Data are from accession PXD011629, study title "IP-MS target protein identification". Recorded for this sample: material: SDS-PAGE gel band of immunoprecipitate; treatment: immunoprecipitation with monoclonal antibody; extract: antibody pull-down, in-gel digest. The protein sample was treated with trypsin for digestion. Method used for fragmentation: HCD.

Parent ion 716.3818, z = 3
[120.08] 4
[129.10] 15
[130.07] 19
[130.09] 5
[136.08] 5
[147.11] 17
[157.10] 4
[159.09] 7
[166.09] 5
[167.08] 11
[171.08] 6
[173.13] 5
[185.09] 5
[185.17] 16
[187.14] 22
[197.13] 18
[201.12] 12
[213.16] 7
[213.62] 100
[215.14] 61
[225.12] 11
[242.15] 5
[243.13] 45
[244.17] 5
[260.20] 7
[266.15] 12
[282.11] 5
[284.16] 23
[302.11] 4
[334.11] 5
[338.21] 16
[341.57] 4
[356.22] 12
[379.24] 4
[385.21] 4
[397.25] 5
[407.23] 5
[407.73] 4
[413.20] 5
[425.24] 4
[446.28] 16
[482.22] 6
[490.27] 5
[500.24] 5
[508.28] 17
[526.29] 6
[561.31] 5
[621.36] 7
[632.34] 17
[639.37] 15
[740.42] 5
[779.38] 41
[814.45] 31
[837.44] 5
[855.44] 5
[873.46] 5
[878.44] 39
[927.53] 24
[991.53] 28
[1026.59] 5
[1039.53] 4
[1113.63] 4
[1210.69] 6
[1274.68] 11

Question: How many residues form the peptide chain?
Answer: Length: 19 residues.

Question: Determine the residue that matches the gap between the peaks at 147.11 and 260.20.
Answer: gap=113.09; residue=leucine or isoleucine (L/I); residue mass=113.08

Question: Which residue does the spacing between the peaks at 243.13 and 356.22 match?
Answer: The difference is 113.09, which corresponds to leucine or isoleucine (L/I), residue mass 113.08.

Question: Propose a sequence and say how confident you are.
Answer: ELLSTITDPSVIVM(+15.99)ADWLK
Confidence: very strong, 99%
Runners-up: n/a

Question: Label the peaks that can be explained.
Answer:
- y1-H2O, 129.10
- y1-NH3, 130.09
- y1, 147.11
- int(PS-CO), 157.10
- immonium W, 159.09
- int(PS-H2O), 167.08
- int(LS-CO), 173.13
- int(PS), 185.09
- int(VI-CO), 185.17
- int(LS), 201.12
- int(VI), 213.16
- a2, 215.14
- b2-H2O, 225.12
- b2, 243.13
- y2, 260.20
- int(PSV-H2O), 266.15
- int(PSV), 284.16
- int(DW), 302.11
- int(M(+15.99)AD), 334.11
- b3-H2O, 338.21
- b3, 356.22
- int(PSVI), 397.25
- b4-H2O, 425.24
- y3, 446.28
- b5-H2O, 526.29
- y4, 561.31
- y5, 632.34
- b6-H2O, 639.37
- b7-H2O, 740.42
- y6, 779.38
- y7-CH4SO, 814.45
- b8-H2O, 855.44
- b8, 873.46
- y7, 878.44
- y8-CH4SO, 927.53
- y8, 991.53
- y9-CH4SO, 1026.59
- b10-H2O, 1039.53
- y10-CH4SO, 1113.63
- y11-CH4SO, 1210.69
- y11, 1274.68

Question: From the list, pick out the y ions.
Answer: y1, y2, y3, y4, y5, y6, y7, y8 and y11.

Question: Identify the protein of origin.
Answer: Oxysterol-binding protein-related protein 8 (OSBPL8, Q9BZF1, Homo sapiens), residues 138 to 156; number of other genes with the same peptide: 1.